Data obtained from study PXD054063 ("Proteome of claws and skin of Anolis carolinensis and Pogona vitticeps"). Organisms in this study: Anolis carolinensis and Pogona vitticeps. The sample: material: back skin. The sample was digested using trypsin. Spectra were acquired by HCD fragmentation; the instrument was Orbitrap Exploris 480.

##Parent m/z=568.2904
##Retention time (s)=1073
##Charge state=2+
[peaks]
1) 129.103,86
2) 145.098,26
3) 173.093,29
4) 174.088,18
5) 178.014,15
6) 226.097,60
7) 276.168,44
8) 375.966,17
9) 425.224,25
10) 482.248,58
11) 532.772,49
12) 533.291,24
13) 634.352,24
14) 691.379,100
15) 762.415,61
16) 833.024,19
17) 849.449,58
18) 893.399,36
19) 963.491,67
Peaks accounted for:
- y2 +TR, 276.17
- y5 +TKE, 634.35
- y6 +G, 691.38
- y7 +A, 762.42
- y8 +S, 849.45
- y8²⁺, 425.22
- y9 +N, 963.49
- y9²⁺, 482.25
- y10²⁺ +T, 532.77
- b2 +AT, 173.09
- a2, 145.10
Suggested sequence: ATNSAGTKETR (very strong)
Mods: none
Bonds covered: 7 of 10
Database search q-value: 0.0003
Protein match: Titin (TTN, A0ABM5EUM0)
Position in protein: 5381-5391
Order taken from the database: T7-E9, T10-R11